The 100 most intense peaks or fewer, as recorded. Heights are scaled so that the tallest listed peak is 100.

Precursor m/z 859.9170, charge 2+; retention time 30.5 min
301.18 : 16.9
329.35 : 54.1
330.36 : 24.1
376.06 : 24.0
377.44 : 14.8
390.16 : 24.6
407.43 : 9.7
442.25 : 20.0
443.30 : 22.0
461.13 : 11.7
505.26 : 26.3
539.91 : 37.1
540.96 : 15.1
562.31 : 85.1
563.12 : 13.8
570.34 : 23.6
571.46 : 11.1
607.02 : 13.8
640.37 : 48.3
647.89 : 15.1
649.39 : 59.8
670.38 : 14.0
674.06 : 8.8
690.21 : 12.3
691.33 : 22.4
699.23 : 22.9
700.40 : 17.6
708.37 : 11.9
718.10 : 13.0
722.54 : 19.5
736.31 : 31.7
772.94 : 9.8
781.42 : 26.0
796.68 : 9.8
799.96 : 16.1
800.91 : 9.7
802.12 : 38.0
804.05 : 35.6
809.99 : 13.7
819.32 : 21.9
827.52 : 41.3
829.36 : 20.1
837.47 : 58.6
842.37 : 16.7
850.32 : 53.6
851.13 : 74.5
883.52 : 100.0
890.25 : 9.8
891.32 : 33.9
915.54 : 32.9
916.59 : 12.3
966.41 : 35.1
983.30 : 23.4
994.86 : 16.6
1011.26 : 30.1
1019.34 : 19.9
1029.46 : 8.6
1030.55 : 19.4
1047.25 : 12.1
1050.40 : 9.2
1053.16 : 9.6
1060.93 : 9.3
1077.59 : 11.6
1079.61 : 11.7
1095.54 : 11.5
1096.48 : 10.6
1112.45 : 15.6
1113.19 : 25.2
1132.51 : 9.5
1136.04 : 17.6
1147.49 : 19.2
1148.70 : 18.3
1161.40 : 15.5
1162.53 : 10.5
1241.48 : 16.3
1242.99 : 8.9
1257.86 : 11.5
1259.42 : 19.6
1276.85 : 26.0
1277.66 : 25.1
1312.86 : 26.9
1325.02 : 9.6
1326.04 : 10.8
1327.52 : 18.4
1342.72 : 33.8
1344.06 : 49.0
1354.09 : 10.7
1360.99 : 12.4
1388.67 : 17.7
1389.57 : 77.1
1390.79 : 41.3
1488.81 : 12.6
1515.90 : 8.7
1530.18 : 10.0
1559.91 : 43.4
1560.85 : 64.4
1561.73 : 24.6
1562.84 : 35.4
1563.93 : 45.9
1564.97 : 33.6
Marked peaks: 505.26 = y2, 562.31 = y3, 649.39 = y4, 736.31 = y5, 883.52 = y6, 442.25 = y6++, 1011.26 = y7, 1112.45 = y8, 1241.48 = y9, 1312.86 = y10, 722.54 = y11++, 708.37 = b6, 983.30 = b8, 1095.54 = y8-NH3, 390.16 = b3-NH3, 461.13 = b4-NH3, 690.21 = b6-H2O, 691.33 = b6-NH3, 819.32 = b7-NH3, 851.13 = prec-H2O++, 563.12 = y3 isotope
Best candidate: QFMAETQFSSGEK(tmt) (prob. 99%)
Share of listed intensity explained: 27%
Bonds covered: 10 of 12
Protein match: Caprin-1 (Caprin1, Q60865)
Position in protein: 296-308
Precursor neutral mass: 1717.819 Da
Order taken from the database: Q1-F2, E12-K13

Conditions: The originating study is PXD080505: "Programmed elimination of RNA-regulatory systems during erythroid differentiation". The study's record names Homo sapiens and Mus musculus. Experimental condition: material: sorted blood reticulocytes; method: TMT multiplexed, SPS-MS3 with FAIMS; fraction: BPRP fraction 08. The enzyme used for digestion was trypsin. Fragmentation type: CID. Fragment tolerance: 0.5 m/z.